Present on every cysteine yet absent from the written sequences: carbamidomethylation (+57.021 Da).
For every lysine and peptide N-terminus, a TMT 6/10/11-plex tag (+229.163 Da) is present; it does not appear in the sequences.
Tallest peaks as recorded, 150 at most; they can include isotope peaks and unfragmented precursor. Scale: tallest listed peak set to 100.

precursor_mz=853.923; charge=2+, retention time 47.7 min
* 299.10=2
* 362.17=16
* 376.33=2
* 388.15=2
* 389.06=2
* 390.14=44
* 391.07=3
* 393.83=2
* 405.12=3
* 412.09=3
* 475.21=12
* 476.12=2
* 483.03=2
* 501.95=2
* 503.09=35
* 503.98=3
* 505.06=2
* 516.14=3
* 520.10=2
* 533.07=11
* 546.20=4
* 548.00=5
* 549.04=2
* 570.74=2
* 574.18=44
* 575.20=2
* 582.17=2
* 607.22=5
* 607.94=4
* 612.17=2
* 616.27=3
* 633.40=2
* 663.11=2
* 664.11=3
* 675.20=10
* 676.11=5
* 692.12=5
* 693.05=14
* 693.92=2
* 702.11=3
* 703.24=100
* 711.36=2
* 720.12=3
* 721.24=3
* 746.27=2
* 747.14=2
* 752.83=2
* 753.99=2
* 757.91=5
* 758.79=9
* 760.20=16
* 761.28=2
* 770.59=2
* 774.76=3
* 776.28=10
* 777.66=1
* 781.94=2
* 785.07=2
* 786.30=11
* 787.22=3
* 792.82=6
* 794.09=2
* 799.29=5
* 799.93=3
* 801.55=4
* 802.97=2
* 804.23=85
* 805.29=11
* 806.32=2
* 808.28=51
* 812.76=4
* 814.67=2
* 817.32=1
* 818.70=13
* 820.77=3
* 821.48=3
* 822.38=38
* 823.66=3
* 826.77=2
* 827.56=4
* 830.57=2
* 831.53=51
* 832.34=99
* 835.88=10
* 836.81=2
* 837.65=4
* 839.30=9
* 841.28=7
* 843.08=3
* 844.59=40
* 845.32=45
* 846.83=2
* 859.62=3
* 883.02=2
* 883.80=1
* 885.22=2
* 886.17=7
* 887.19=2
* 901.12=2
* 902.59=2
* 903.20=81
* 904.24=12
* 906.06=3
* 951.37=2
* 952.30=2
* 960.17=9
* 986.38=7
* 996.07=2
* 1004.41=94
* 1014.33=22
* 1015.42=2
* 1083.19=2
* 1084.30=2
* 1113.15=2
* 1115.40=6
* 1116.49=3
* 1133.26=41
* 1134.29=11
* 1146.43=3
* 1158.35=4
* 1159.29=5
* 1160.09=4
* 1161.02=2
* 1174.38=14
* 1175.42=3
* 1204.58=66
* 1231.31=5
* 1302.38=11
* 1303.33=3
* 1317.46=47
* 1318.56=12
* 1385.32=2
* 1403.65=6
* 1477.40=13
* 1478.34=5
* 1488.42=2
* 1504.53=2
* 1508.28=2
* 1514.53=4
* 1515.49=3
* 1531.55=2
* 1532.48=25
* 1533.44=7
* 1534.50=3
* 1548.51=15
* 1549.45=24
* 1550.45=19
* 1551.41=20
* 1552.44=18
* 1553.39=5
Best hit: CLAETPLCGATER, probability 0.99
PTMs: only the fixed ones | Theoretical neutral mass: 1705.8330 Da | Explained intensity: 58% | From protein: PDZ domain-containing protein 8 (Pdzd8, B9EJ80) | Location: 877-889 | Species: Mus musculus | Observed mass: 1705.831 Da
Annotation: [(362.17, "a1"), (390.14, "b1"), (391.07, "b1 isotope"), (405.12, "y3"), (475.21, "a2"), (503.09, "b2"), (503.98, "b2 isotope"), (516.14, "y5-NH3"), (533.07, "y5"), (546.20, "a3"), (574.18, "b3"), (575.20, "b3 isotope"), (675.20, "a4 or y6-H2O"), (693.05, "y6"), (693.92, "y6 isotope"), (703.24, "b4"), (776.28, "a5"), (786.30, "b5-H2O"), (787.22, "b5-H2O isotope"), (804.23, "b5"), (805.29, "b5 isotope"), (844.59, "precursor-H2O++"), (886.17, "y8-NH3"), (887.19, "y8-NH3 isotope"), (903.20, "y8"), (904.24, "y8 isotope"), (1004.41, "y9"), (1014.33, "b7"), (1015.42, "b7 isotope"), (1115.40, "y10-H2O"), (1116.49, "y10-H2O isotope"), (1133.26, "y10"), (1134.29, "y10 isotope"), (1174.38, "b8"), (1175.42, "b8 isotope"), (1204.58, "y11"), (1231.31, "b9"), (1302.38, "b10"), (1303.33, "b10 isotope"), (1317.46, "y12"), (1318.56, "y12 isotope"), (1403.65, "b11"), (1514.53, "b12-H2O"), (1515.49, "b12-H2O isotope"), (1532.48, "b12"), (1533.44, "b12 isotope")]

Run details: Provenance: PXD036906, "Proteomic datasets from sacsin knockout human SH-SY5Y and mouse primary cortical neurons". The sample originates from Mus musculus. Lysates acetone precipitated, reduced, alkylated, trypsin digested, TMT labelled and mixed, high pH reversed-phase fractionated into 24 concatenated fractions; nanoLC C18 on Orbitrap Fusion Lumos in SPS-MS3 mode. The protease here was trypsin. Fragmentation used: CID. Fragment tolerance: 0.5 m/z.